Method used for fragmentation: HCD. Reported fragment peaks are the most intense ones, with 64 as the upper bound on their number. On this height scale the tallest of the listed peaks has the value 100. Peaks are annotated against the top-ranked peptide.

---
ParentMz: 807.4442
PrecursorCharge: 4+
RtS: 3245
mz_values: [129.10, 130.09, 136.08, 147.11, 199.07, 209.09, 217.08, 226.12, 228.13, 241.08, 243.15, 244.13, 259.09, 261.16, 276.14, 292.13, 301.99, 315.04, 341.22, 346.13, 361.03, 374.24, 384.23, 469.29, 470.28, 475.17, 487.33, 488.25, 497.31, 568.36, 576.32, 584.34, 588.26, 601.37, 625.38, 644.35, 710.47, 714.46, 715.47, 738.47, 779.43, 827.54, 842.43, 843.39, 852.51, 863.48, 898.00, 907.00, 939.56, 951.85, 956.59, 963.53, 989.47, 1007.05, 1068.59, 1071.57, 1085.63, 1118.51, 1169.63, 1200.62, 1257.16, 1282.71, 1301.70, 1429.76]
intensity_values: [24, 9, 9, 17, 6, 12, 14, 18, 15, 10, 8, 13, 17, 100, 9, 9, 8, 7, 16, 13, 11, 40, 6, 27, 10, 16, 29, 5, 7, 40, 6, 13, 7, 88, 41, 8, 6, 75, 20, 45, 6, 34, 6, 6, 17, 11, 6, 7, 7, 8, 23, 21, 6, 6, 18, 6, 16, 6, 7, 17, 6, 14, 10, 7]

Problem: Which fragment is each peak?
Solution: 129.10 = y1-H2O, 130.09 = y1-NH3, 147.11 = y1, 199.07 = int(SE-H2O), 217.08 = int(SE), 228.13 = int(IN), 241.08 = int(EE-H2O), 243.15 = y2-H2O, 244.13 = y2-NH3, 259.09 = int(EE), 261.16 = y2, 276.14 = int(M[Oxidation]K), 341.22 = int(LLN), 346.13 = int(SEE), 374.24 = y3, 384.23 = int(VGIN), 469.29 = b5, 470.28 = y8-NH3^2, 475.17 = int(SEEE), 487.33 = y4, 568.36 = b6, 576.32 = b12-H2O^2, 584.34 = y5-NH3, 601.37 = y5, 625.38 = b7, 710.47 = a8, 714.46 = y6, 738.47 = b8, 779.43 = b15^2, 827.54 = y7, 852.51 = b9, 863.48 = b17^2, 907.00 = b18^2, 939.56 = y8-NH3, 951.85 = b27^3, 956.59 = y8, 963.53 = b19^2, 1007.05 = b20^2, 1068.59 = b11, 1071.57 = b21^2, 1085.63 = y9, 1169.63 = b12, 1200.62 = b23^2, 1257.16 = b24^2, 1282.71 = b13, 1301.70 = y11, 1429.76 = b14

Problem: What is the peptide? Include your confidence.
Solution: RAAAVVGINSETIM[Oxidation]KPASISEEELLNLINK
Assignment confidence: 0.99

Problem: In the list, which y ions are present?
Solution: y1, y2, y3, y4, y5, y6, y7, y8, y9 and y11.